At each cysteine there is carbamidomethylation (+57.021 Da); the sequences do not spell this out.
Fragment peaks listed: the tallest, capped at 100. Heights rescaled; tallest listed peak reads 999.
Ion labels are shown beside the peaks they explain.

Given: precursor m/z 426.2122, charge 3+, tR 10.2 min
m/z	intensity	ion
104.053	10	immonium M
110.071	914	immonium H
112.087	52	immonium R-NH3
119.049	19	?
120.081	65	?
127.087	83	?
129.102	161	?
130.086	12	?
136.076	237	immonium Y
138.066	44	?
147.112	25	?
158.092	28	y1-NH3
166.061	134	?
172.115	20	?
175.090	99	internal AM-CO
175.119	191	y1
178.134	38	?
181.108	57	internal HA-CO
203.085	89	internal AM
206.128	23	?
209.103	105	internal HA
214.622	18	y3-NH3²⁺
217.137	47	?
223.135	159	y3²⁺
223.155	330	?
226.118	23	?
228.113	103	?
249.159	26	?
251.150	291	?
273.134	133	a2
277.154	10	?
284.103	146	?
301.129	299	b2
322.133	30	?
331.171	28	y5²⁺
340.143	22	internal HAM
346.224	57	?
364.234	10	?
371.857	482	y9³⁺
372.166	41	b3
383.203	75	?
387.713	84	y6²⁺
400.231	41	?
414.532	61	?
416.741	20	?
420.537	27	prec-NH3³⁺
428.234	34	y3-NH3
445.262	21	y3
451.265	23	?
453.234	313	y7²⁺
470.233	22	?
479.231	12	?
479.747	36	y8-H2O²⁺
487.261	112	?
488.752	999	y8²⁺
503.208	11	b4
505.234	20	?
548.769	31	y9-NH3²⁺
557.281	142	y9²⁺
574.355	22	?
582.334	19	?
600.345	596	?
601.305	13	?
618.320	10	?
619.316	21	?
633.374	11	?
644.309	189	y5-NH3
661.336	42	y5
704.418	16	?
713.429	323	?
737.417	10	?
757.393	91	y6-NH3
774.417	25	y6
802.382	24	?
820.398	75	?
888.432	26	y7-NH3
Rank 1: YHAMISENRR (prob. 0.99)
Modifications: none | Chemical formula: C53H85N19O16S | Calculated mass: 1275.6142 Da | Backbone bonds with an ion: 7 of 9 | Protein match: Coiled-coil domain-containing protein 127 (CCDC127, Q96BQ5) | Residues: 74-83 | Species: Homo sapiens | Stretches of unproven order: S6-E7, N8-R9

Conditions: The sample material stems from Homo sapiens. Conditions of this sample: material: right atrium biopsy; clinical group: mitral valve regurgitation; fraction: 11. enzyme=trypsin. Peptides were fragmented with HCD and the spectra were recorded on Q Exactive.